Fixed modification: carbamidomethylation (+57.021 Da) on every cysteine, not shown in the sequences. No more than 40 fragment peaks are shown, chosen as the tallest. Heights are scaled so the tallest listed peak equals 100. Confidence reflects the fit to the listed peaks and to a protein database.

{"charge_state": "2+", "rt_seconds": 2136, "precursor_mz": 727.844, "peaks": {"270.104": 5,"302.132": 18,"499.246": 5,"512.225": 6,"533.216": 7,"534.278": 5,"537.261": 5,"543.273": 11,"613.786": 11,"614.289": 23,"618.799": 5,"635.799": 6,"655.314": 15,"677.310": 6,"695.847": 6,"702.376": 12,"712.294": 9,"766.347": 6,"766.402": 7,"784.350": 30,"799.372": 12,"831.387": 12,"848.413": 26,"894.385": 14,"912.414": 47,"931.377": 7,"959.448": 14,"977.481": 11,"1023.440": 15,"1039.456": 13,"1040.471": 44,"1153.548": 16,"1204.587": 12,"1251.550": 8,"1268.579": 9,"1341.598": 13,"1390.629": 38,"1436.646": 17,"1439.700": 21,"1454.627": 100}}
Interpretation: SVDLQQEM[Oxidation]M[Oxidation]TLK, 99%
Modifications: oxidation on M8 and oxidation on M9
Intensity explained: 44%
Cleavages seen: 6 of 11
Residues whose order the peaks leave open: S1-V2, M8-K12
Assigned peaks:
912.414: y7
1040.471: y8
784.350: y6
848.413: y7-CH4SO
302.132: b3
1153.548: y9
1023.440: y8-NH3
655.314: y5
894.385: y7-H2O
1204.587: y10-CH4SO
543.273: b5
1268.579: y10
1251.550: y10-NH3
512.225: y8-NH3++
695.847: prec-CH4SO++
766.347: y6-H2O
499.246: int LQQE

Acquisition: Protein digestion was performed with trypsin. Acquisition instrument: timsTOF Pro.